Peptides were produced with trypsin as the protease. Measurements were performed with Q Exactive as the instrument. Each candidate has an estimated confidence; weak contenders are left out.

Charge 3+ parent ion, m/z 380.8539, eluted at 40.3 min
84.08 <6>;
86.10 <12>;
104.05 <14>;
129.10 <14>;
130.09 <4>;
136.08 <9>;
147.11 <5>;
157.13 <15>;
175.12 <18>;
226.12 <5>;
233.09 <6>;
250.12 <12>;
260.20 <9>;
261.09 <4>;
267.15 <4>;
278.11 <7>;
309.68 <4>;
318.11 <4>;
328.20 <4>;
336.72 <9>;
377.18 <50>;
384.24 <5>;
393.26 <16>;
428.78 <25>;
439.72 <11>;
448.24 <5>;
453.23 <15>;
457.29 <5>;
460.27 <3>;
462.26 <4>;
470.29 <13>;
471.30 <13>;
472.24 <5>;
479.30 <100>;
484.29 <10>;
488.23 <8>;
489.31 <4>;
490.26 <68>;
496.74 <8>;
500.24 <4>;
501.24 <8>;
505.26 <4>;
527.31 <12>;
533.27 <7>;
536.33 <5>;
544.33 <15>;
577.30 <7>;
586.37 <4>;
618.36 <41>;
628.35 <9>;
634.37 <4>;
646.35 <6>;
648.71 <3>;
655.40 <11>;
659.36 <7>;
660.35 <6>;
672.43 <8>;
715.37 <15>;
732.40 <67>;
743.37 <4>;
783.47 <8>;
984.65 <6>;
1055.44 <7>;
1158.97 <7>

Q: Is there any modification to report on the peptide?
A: None.

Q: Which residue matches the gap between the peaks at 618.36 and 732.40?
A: The observed gap, 114.04, agrees with the residue mass of asparagine (N), 114.04.

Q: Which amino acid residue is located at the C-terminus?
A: Arginine (R)

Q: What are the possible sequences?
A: MNYNKLSDR 99%

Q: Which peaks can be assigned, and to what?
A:
y4	490.26
y6	732.40
y3	377.18
y5	618.36
y1	175.12
y6-NH3	715.37
imm(M)	104.05
imm(L/I)	86.10
NY-CO internal	250.12
y7-NH3^2	439.72
imm(Y)	136.08
y8-NH3^2	496.74
NY internal	278.11
imm(K-NH3)	84.08
y7^2	448.24
y5^2	309.68
y8^2	505.26

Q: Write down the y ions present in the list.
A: y1, y3, y4, y5, y6, y7 and y8.

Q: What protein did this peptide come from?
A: Prolargin (Prelp, Q9JK53), residues 269 to 277.

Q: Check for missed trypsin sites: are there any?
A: Yes; the enzyme missed 1, after K5.

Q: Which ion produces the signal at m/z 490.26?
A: m/z: 490.26 | Ion: y4 | Description: the last 4 residues (LSDR), charge 1+